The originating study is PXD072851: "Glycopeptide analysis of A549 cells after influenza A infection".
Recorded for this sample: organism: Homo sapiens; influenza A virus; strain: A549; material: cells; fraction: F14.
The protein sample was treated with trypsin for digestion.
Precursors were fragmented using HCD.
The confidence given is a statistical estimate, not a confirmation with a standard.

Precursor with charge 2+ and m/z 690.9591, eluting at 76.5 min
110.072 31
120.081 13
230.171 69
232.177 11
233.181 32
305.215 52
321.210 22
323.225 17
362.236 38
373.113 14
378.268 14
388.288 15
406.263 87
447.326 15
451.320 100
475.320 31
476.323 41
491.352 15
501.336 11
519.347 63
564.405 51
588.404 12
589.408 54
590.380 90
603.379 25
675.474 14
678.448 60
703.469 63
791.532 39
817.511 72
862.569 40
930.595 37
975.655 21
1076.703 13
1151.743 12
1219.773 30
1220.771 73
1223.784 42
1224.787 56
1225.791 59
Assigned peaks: y1 +K[TMTpro] at 451.32; y2 +L at 564.41; y3 +N at 678.45; y4 +L at 791.53; y5 +A at 862.57; y6 +I at 975.66; b1 +[TMTpro]-T at 406.26; b2 +I at 519.35; b3 +A at 590.38; b4 +L at 703.47; b5 +N at 817.51; b6 +L at 930.60; b2-18 at 501.34; a1 at 378.27; a2 at 491.35; a4 at 675.47; tag ion at 305.22
Sequence: [TMTpro]-TIALNLK[TMTpro]
Chance of being right: 99%
PTMs: a TMTpro tag on the N-terminus and a TMTpro tag on K7 | Theoretical neutral mass: 1379.8997 Da | Matched intensity: 53% | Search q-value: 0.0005 | Neutral mass: 1379.904 Da | Residues the ladder does not order: none